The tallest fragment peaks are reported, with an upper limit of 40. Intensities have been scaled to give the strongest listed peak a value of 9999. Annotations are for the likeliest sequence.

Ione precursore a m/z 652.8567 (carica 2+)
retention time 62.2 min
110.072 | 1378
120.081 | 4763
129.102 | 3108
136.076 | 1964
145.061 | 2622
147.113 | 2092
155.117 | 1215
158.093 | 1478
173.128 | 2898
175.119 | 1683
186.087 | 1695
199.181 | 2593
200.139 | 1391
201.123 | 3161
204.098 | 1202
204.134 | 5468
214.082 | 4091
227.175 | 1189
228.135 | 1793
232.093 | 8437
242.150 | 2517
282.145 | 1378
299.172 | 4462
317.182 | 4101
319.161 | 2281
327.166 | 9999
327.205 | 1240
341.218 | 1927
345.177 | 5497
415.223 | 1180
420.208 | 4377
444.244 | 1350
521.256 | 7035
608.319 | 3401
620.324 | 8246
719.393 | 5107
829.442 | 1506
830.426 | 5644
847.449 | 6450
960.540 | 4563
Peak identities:
mz,ion
327.166,b4-H2O
232.093,b3
620.324,y6
521.256,y5
847.449,y8
830.426,y8-NH3
345.177,b4
204.134,y2
719.393,y7
960.540,y9
420.208,y4
317.182,a4
214.082,b3-H2O
201.123,int. SL
129.102,y1-H2O
173.128,int. SL-CO
145.061,b2
199.181,int. LI-CO
242.150,int. IQ
319.161,y3
147.113,y1
341.218,int. IQV
228.135,int. QV
829.442,y8-H2O
200.139,int. QV-CO
327.205,int. QVV
204.098,a3
227.175,int. LI
415.223,y8-H2O++
ID: SGSLIQVVTTDGK (99%)
Modifications: none | Molecular formula: C55H97N15O21 | Calculated mass: 1303.6983 Da | Share of listed intensity explained: 82% | Bonds covered: 11 of 12 | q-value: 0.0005 | Taxon: Mus musculus | Observed mass: 1303.699 Da | Cleavage: one end was not made by the enzyme | Order not shown by the fragments: S1-G2

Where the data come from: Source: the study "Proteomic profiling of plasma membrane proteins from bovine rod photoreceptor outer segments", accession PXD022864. Species listed for the study: Bos taurus and Mus musculus. Sample details: material: retina serial section; section number: 4. Digestion of the proteins employed trypsin. Run on Q Exactive HF, fragmented with HCD.